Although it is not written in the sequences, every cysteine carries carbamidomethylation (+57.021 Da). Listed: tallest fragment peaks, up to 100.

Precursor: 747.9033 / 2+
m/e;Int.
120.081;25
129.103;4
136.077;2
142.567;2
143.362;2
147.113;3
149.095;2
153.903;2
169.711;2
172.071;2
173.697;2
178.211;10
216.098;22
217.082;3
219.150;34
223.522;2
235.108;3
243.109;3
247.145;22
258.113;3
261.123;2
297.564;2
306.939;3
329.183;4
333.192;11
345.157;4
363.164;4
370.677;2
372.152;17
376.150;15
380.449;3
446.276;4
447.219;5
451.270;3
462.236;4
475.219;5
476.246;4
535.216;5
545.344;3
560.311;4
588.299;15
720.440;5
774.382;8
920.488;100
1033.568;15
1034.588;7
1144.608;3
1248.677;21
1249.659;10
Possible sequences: {"VFSQLPYDVLWK": "likely", "VFSQLPYDVIWK": "unlikely"}
These differ only by I and L, which have the same mass.
Observed mass: 1493.792 Da
Explained peaks for the leading candidate: 147.113 (y1) | 333.192 (y2) | 446.276 (y3) | 545.344 (y4) | 920.488 (y7) | 1033.568 (y8) | 247.145 (b2) | 462.236 (b4) | 129.103 (y1-H2O) | 1144.608 (b10-H2O) | 219.150 (a2) | 216.098 (internal SQ) | 235.108 (internal FS) | 261.123 (internal PY) | 329.183 (internal SQL) | 345.157 (internal FSQ-H2O) | 363.164 (internal FSQ) | 376.150 (internal PYD) | 475.219 (internal PYDV) | 588.299 (internal PYDVL) | 774.382 (internal PYDVLW) | 120.081 (Imm-F) | 136.077 (Imm-Y)

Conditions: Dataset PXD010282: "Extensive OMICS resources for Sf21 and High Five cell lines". Organisms in this study: Spodoptera frugiperda and Trichoplusia ni. Recorded for this sample: strain: High Five; material: cells; extract: tryptic peptides, high pH reversed-phase prefractionated; method: MaxQuant Andromeda peak list, HCD FTMS. Proteins were subjected to digestion with trypsin. Processing: isotope clusters collapsed and converted to charge 1; other peaks left as measured.